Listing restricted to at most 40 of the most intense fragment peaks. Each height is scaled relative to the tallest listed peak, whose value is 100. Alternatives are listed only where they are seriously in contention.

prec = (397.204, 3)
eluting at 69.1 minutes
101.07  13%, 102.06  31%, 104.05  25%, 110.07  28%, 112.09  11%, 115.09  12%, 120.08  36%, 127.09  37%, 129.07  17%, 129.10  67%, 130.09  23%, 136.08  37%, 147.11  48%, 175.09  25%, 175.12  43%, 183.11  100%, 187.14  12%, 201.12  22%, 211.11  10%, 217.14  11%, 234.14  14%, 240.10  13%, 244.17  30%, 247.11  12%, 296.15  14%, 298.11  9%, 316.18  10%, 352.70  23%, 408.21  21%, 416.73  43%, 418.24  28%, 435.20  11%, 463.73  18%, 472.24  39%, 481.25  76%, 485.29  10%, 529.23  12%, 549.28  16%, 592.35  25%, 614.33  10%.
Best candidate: EVEQLRMER
Match confidence: 99%
Other candidates: nothing close
Molecular formula: C48H84N16O17S
Calculated mass: 1188.5921 Da
Cleavages seen: 6 of 8
Protein match: RNA-binding protein FXR1 (FXR1, P51114)
Organism: Homo sapiens
Residues the ladder does not order: E1-V2, M7-E8
Ion assignments: {"101.07": "imm(Q)", "102.06": "a_1", "104.05": "imm(M)", "112.09": "imm(R-NH3)", "175.12": "y_1", "201.12": "a_2", "211.11": "b_2-H2O", "296.15": "y_4 2+", "352.70": "y_5 2+", "408.21": "y_6-NH3 2+", "416.73": "y_6 2+", "435.20": "y_3", "472.24": "y_7-H2O 2+", "481.25": "y_7 2+"}

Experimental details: Taxon: Homo sapiens. Sample conditions: material: cell line; strain: PEO4. The digestion used trypsin. Ion dissociation was performed by HCD.